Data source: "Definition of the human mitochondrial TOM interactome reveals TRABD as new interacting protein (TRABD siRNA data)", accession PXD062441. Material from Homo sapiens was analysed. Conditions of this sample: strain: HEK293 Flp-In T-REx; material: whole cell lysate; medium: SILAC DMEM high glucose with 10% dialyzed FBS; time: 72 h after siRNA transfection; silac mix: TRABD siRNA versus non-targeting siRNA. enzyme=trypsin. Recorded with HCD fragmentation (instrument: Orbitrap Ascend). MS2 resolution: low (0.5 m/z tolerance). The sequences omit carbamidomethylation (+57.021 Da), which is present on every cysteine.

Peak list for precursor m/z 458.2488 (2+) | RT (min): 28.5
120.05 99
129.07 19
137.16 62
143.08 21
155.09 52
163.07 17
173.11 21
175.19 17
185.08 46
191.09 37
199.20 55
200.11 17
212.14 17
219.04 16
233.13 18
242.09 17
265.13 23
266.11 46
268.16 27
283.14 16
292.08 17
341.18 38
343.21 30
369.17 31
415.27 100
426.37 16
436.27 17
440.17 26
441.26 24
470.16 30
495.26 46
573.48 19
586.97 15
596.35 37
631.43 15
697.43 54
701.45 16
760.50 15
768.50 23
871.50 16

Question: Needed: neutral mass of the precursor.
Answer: 914.483 Da, i.e. (m/z − 1.00728) × 2.

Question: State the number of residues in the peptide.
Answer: It has 8 residues.

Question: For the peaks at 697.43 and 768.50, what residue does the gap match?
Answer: The distance between the peaks is 71.07, which fits the residue mass of alanine (A), 71.04.

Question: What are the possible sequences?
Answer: FANLTPSR[Label:13C(6)15N(4)]
Confidence in the match: 0.99
Other candidates: none

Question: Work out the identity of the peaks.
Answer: {"y1": 185.08, "a2": 191.09, "b2": 219.04, "y5++": 292.08, "y3": 369.17, "y4": 470.16, "y6": 697.43, "y7": 768.50}

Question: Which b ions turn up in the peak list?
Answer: b2.